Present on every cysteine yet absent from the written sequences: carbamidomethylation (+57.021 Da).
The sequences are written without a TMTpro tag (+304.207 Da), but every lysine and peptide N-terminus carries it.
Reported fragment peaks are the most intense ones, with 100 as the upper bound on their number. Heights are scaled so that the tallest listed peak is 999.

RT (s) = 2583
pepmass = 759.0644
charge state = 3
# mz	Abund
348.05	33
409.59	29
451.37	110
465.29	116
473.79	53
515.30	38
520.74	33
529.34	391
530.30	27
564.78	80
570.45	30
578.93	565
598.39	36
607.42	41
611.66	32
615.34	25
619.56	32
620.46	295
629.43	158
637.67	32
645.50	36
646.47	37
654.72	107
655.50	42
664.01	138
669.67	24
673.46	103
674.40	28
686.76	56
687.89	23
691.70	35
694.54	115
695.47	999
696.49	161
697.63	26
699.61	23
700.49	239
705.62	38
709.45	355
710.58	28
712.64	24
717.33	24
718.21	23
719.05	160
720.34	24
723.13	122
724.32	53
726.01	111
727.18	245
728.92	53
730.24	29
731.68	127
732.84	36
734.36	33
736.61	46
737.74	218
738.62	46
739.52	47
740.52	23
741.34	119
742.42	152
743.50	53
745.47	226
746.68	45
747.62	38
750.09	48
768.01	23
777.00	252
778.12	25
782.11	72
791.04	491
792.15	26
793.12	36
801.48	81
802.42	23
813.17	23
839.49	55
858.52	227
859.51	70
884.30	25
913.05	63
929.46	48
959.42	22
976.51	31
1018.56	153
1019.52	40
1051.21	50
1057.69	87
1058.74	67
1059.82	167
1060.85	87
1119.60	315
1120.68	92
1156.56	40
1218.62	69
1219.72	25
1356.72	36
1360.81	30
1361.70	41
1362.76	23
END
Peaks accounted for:
y1: 451.37
b6²⁺: 465.29
b7²⁺: 529.34
b8²⁺: 578.93
y2: 598.39
b9-H2O²⁺: 620.46
b9²⁺: 629.43
b4: 673.46
b4 13C: 674.40
y3: 695.47
y3 13C: 696.49
b10-H2O²⁺: 700.49
b10²⁺: 709.45
y9²⁺: 737.74
b11²⁺: 791.04
b5: 801.48
b5 13C: 802.42
y4: 858.52
y4 13C: 859.51
b6: 929.46
y5: 1018.56
y5 13C: 1019.52
b7: 1057.69
b7 13C: 1058.74
y6: 1119.60
y6 13C: 1120.68
b8: 1156.56
y7: 1218.62
y7 13C: 1219.72
Putative peptide: GSSHQQQVTCYPFK (confidence 99%)
Molecular formula: C88[13C]14H157N23[15N]4O29S; Theoretical neutral mass: 2274.1712 Da; Cleavages seen: 10 of 13; Protein match: Protein O-mannosyl-transferase 1 (POMT1, Q9Y6A1); Location: 357-370; Order taken from the database: G1-H4

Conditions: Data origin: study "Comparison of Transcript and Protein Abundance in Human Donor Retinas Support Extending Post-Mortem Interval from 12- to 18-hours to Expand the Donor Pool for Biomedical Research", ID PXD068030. Source organism: Homo sapiens. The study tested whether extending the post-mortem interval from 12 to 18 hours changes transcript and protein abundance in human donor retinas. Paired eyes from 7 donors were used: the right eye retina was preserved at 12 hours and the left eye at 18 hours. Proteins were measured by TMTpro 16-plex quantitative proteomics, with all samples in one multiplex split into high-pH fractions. Digestion enzyme: trypsin. For these measurements the instrument was Orbitrap Eclipse and fragmentation was done by CID. Fragment masses are of low resolution, good to about 0.5 m/z.